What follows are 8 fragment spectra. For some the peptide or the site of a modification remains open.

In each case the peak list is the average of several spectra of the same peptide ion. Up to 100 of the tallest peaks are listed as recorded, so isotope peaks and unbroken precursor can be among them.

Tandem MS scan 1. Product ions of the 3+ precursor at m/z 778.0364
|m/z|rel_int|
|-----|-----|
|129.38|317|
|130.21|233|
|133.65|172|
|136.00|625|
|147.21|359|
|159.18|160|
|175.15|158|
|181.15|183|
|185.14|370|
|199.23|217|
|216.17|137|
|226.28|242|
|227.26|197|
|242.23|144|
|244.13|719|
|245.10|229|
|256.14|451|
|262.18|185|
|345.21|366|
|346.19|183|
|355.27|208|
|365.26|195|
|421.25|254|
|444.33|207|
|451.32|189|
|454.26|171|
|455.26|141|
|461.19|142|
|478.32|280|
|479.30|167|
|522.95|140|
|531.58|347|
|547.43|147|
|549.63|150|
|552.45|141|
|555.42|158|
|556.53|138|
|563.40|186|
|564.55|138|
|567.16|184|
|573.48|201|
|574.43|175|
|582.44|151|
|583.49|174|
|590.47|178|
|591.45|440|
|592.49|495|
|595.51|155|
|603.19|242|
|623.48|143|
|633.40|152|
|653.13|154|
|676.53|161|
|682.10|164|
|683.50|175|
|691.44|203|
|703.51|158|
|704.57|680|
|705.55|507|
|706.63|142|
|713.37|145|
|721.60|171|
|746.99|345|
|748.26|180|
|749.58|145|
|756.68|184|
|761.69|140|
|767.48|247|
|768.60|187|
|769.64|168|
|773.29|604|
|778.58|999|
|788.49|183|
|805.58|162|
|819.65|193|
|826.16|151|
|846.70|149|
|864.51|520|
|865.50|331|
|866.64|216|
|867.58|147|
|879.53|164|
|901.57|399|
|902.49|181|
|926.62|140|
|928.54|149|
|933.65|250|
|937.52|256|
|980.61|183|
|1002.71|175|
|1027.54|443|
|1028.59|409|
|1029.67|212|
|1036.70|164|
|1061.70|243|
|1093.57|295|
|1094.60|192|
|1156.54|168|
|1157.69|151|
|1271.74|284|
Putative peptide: ILN[Deamidated]HLINNQN[Deamidated]EYC[Carbamidomethyl]MEVTPK [0.50]; else ILNHLIN[Deamidated]NQN[Deamidated]EYC[Carbamidomethyl]MEVTPK [0.25]; else ILN[Deamidated]HLINNQ[Deamidated]NEYC[Carbamidomethyl]MEVTPK [0.05]
Peak annotations, assuming the first: 147.21: y1 +K | 244.13: y2 +P | 345.21: y3 +T | 444.33: y4 +V | 573.48: y5 +E | 704.57: y6 +M | 864.51: y7 +C[Carbamidomethyl] | 1027.54: y8 +Y | 1156.54: y9 +E | 1271.74: y10 +N[Deamidated] | 592.49: b5 | 819.65: b7 +IN | 933.65: b8 +N | 1061.70: b9 +Q | 531.58: b9++ | 1093.57: b18++ | 226.28: y2-H2O | 555.42: y5-H2O | 199.23: a2 | 451.32: a4 | 136.00: imm(Y) | 865.50: y7 iso1 | 1157.69: y9 iso1

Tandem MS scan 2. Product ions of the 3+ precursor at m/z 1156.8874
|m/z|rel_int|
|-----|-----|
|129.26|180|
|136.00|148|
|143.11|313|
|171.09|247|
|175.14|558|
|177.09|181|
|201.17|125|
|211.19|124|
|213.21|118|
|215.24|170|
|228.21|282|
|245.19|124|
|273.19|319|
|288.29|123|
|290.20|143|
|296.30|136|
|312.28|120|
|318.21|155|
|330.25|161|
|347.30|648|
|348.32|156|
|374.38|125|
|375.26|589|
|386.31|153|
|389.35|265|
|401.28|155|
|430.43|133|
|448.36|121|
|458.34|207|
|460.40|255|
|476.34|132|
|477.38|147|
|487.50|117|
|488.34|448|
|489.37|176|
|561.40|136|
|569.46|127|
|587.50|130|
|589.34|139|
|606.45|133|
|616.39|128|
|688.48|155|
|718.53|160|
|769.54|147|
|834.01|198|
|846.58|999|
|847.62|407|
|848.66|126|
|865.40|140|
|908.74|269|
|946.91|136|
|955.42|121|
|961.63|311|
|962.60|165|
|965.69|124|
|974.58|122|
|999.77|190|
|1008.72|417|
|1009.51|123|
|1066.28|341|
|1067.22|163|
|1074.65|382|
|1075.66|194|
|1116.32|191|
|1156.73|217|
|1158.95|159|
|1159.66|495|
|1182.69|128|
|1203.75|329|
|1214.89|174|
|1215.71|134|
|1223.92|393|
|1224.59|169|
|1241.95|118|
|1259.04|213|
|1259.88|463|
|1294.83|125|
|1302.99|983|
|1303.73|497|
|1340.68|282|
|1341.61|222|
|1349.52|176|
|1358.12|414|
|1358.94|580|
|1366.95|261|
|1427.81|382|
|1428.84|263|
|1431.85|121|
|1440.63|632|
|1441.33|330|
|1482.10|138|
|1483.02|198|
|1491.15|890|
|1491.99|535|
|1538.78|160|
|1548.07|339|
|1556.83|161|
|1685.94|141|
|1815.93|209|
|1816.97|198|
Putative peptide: GIGFITFQSAESVDSIMQ[Deamidated]ESHELDGTTVVVDR [0.95]
Peak annotations: 175.14: y1 +R | 290.20: y2 +D | 389.35: y3 +V | 587.50: y5 +VV | 688.48: y6 +T | 846.58: y8 +GT | 961.63: y9 +D | 1074.65: y10 +L | 1203.75: y11 +E | 1427.81: y13 +SH | 1556.83: y14 +E | 1685.94: y15 +Q[Deamidated] | 606.45: y16+++ +M | 965.69: y17++ +I | 1066.28: y19++ +DS | 1116.32: y20++ +V | 1159.66: y21++ +S | 1223.92: y22++ +E | 1259.88: y23++ +A | 1302.99: y24++ +S | 1440.63: y26++ +FQ | 1548.07: y28++ +IT | 171.09: b2 +GI | 228.21: b3 +G | 375.26: b4 +F | 589.34: b6 +IT | 273.19: y2-NH3 | 1431.85: y26-H2O++ | 718.53: b7-H2O | 143.11: a2 | 347.30: a4 | 460.40: a5 | 561.40: a6 | 488.34: y4 or b5 | 1340.68: y12 or b25++ | 1491.15: y27++ or b28++ | 1538.78: y14-H2O or y28-H2O++ | 847.62: y8 iso1 | 962.60: y9 iso1 | 1075.66: y10 iso1 | 1428.84: y13 iso1

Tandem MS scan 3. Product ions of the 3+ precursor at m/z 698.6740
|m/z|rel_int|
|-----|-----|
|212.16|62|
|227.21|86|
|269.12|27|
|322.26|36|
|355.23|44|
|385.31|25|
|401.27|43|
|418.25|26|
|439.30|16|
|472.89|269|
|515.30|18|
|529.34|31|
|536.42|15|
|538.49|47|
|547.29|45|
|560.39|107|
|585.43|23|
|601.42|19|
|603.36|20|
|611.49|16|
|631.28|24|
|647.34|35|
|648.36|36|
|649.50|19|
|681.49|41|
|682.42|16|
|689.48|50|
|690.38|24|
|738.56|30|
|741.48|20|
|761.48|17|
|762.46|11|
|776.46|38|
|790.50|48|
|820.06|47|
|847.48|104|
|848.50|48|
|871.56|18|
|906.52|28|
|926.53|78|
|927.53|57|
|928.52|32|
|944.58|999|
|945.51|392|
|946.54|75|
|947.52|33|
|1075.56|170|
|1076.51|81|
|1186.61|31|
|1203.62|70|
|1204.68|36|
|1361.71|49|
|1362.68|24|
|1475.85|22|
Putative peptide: ILQTYNGTQMPGTEHTFR [0.99]
Peak annotations: 322.26: y2 +FR | 212.16: y3++ +T | 560.39: y4 +H | 689.48: y5 +E | 847.48: y7 +GT | 944.58: y8 +P | 472.89: y8++ | 1075.56: y9 +M | 538.49: y9++ | 1203.62: y10 +Q | 1361.71: y12 +GT | 681.49: y12++ | 1475.85: y13 +N | 738.56: y13++ | 820.06: y14++ +Y | 227.21: b2 +IL | 355.23: b3 +Q | 926.53: y8-H2O | 529.34: y9-H2O++ | 1186.61: y10-NH3 | 690.38: y5 iso1 | 848.50: y7 iso1 | 945.51: y8 iso1 | 1076.51: y9 iso1 | 1204.68: y10 iso1 | 1362.68: y12 iso1

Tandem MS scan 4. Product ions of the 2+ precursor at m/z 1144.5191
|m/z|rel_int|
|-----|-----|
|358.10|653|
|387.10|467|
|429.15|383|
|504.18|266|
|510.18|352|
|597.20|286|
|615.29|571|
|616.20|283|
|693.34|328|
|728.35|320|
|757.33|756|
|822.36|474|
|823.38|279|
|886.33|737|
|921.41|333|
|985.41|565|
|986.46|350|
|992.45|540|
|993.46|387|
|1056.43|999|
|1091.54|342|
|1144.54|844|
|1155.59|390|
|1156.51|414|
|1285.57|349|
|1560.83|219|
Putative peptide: IDEAADLM[Oxidation]Q[Deamidated]EVAVETFGSM[Oxidation]AK [0.90]
Peak annotations: 757.33: y7 | 886.33: y8 +E | 985.41: y9 +V | 1056.43: y10 +A | 1155.59: y11 +V | 1560.83: y14 +M[Oxidation]Q[Deamidated]E | 358.10: b3 +IDE | 429.15: b4 +A | 615.29: b6 +AD | 728.35: b7 +L | 597.20: b6-H2O | 616.20: b6 iso1 | 986.46: y9 iso1

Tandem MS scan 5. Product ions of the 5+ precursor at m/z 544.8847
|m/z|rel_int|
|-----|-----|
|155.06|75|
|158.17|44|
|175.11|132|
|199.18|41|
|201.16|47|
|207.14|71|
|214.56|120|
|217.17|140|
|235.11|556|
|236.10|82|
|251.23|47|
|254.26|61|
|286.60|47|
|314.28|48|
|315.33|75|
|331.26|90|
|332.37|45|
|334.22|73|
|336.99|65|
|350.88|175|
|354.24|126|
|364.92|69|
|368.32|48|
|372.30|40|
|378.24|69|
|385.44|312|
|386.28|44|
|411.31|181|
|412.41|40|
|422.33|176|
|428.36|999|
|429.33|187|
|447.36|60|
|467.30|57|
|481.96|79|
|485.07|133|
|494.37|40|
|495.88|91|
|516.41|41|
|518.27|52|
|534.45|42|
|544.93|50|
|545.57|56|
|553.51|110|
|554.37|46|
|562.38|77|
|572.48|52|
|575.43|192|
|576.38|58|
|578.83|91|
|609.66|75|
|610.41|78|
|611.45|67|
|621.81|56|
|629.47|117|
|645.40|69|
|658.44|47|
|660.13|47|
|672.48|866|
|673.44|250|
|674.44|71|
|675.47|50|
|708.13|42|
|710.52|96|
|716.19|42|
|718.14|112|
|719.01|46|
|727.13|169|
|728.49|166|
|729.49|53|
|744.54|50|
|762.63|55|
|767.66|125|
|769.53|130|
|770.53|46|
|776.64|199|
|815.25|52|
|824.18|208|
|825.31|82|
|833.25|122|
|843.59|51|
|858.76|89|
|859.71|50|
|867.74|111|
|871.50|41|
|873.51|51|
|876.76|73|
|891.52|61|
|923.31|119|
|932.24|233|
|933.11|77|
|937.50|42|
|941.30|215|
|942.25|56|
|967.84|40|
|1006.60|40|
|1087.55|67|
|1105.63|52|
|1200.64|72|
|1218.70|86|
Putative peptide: HPHISGVN[Deamidated]FDLPHVISEAPPFPGVR [0.99]
Peak annotations: 175.11: y1 +R | 331.26: y3 +GV | 428.36: y4 +P | 575.43: y5 +F | 672.48: y6 +P | 769.53: y7 +P | 385.44: y7++ | 235.11: b2 +HP | 372.30: b3 +H | 572.48: b5 +IS | 629.47: b6 +G | 728.49: b7 +V | 843.59: b8 +N[Deamidated] | 422.33: b8++ | 1105.63: b10 +FD | 553.51: b10++ | 1218.70: b11 +L | 658.44: b12++ +P | 727.13: b13++ +H | 776.64: b14++ +V | 833.25: b15++ +I | 941.30: b17++ +SE | 158.17: y1-NH3 | 314.28: y3-NH3 | 411.31: y4-NH3 | 217.17: b2-H2O | 354.24: b3-H2O | 467.30: b4-H2O | 1087.55: b10-H2O | 1200.64: b11-H2O | 718.14: b13-H2O++ | 767.66: b14-H2O++ | 867.74: b16-H2O++ | 932.24: b17-H2O++ | 412.41: y4-NH3 iso1 | 429.33: y4 iso1 | 576.38: y5 iso1 | 673.44: y6 iso1 | 729.49: b7 iso1 | 770.53: y7 iso1

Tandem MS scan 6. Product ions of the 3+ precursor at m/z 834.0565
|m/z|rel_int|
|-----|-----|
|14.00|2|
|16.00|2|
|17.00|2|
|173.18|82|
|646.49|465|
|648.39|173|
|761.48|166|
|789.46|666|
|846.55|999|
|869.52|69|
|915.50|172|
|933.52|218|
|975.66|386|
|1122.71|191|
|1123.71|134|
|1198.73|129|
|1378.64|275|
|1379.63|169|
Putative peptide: HLDM[Oxidation]YLGSTNDDFESLLSEIGK [0.90]
Peak annotations: 646.49: y6 | 846.55: y8 +SL | 975.66: y9 +E | 1122.71: y10 +F | 789.46: b6 | 933.52: b8 +GS | 1378.64: b12 | 915.50: b8-H2O | 648.39: a5 | 761.48: a6 | 1123.71: y10 iso1 | 1379.63: b12 iso1

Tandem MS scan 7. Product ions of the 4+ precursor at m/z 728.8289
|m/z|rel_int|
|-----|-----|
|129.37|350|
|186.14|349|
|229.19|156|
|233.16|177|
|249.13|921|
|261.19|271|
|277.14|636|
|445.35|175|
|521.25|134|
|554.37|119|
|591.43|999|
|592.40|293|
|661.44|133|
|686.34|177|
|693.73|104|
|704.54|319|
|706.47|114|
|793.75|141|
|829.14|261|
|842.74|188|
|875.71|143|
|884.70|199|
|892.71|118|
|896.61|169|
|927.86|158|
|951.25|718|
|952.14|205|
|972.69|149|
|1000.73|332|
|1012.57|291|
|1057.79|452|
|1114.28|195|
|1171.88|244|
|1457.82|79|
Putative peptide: FEFM[Oxidation]DLNVDEAEHSMEMHLPYLAK [0.90]
Peak annotations: 591.43: y5 | 704.54: y6 +L | 972.69: y8 +MH | 793.75: y13++ | 829.14: y14++ +A | 951.25: y16++ +DE | 1000.73: y17++ +V | 1057.79: y18++ +N | 1114.28: y19++ +L | 1171.88: y20++ +D | 277.14: b2 +FE | 686.34: b5 +FM[Oxidation]D | 1012.57: b8 +LNV | 884.70: y15-H2O++ | 249.13: a2 | 592.40: y5 iso1

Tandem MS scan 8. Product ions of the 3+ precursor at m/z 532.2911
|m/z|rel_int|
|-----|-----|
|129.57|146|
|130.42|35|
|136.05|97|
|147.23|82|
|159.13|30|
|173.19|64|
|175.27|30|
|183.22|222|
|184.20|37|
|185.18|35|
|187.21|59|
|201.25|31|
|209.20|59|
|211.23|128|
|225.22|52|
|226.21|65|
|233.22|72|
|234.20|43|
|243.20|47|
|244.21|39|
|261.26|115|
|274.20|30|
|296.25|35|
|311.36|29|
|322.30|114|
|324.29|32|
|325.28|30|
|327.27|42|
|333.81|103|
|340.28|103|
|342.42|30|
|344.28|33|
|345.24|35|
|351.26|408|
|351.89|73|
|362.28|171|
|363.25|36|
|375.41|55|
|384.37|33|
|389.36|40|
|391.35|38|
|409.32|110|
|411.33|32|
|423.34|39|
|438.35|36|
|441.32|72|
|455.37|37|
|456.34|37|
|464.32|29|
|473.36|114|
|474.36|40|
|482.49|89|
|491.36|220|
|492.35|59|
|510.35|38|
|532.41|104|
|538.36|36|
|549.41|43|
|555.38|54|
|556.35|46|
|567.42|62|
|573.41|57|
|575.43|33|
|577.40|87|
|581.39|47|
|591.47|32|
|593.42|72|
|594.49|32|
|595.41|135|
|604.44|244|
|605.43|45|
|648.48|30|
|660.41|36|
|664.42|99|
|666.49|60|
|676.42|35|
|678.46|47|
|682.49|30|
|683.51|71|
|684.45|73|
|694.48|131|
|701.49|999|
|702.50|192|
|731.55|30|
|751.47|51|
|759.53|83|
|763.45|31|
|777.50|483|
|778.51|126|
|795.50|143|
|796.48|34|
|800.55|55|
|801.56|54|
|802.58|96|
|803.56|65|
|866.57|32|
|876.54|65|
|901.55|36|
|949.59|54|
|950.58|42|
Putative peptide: IAHSWVTVPLETNK [0.99]
Peak annotations: 147.23: y1 +K | 261.26: y2 +N | 362.28: y3 +T | 491.36: y4 +E | 604.44: y5 +L | 701.49: y6 +P | 351.26: y6++ | 800.55: y7 +V | 901.55: y8 +T | 322.30: b3 +IAH | 409.32: b4 +S | 595.41: b5 +W | 694.48: b6 +V | 795.50: b7 +T | 344.28: y3-H2O | 473.36: y4-H2O | 683.51: y6-H2O | 391.35: b4-H2O | 577.40: b5-H2O | 676.42: b6-H2O | 777.50: b7-H2O | 159.13: imm(W) | 363.25: y3 iso1 | 492.35: y4 iso1 | 605.43: y5 iso1 | 702.50: y6 iso1 | 778.51: b7-H2O iso1 | 796.48: b7 iso1

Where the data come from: The biological material was derived from Zea mays. The experiment used HCD for fragmentation. The fragment scans are low resolution (about ±0.5 m/z).